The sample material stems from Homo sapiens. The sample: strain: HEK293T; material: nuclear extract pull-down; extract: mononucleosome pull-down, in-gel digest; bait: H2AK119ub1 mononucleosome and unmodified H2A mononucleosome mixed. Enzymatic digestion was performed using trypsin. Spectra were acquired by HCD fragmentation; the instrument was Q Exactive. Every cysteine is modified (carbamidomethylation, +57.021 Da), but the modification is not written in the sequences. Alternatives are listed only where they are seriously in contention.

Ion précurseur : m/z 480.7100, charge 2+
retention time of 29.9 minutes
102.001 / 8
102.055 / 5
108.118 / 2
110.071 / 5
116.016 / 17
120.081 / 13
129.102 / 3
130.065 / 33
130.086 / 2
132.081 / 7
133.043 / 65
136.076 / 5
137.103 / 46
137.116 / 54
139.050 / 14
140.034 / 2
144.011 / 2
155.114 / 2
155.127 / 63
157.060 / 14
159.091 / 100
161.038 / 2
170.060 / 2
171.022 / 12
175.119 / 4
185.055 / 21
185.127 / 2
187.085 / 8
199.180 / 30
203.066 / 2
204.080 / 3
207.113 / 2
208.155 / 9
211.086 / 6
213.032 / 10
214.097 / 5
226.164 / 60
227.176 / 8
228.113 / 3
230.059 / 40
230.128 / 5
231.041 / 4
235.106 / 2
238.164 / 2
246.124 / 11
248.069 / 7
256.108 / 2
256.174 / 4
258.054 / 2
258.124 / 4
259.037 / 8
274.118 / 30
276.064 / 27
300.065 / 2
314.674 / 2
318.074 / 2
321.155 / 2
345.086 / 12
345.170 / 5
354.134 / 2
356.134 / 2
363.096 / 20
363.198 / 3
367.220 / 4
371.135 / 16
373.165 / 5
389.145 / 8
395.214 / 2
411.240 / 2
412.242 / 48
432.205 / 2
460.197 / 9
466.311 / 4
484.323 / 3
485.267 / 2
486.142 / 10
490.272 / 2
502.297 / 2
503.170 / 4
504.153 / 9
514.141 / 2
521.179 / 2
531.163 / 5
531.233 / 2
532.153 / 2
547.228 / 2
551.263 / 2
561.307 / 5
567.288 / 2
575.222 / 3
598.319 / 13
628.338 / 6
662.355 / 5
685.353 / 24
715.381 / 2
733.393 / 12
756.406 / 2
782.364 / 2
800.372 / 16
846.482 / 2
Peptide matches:
* CDSWWAK[+8.0142]: 0.99
Modified residues: a heavy SILAC label on K7
Error: +0.4 ppm
Share of listed intensity explained: 59%
Backbone bonds with an ion: 6 of 6
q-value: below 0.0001
Taxon: Homo sapiens
Measured neutral mass: 959.405 Da
Order not fixed by the main ion series: none
Fragment annotation:
m/z 155.13: y1
m/z 226.16: y2
m/z 412.24: y3
m/z 598.32: y4
m/z 685.35: y5
m/z 800.37: y6
m/z 276.06: b2
m/z 363.10: b3
m/z 137.12: y1-H2O
m/z 395.21: y3-NH3
m/z 782.36: y6-H2O
m/z 258.05: b2-H2O
m/z 345.09: b3-H2O
m/z 531.16: b4-H2O
m/z 133.04: a1
m/z 248.07: a2
m/z 185.06: int DS-H2O
m/z 203.07: int DS
m/z 230.13: int WA-CO
m/z 246.12: int SW-CO
m/z 256.11: int SW-H2O
m/z 258.12: int WA
m/z 274.12: int SW
m/z 345.17: int WW-CO
m/z 371.14: int DSW-H2O
m/z 373.17: int WW
m/z 389.15: int DSW
m/z 460.20: int SWW
m/z 531.23: int SWWA
m/z 575.22: int DSWW
m/z 159.09: W immonium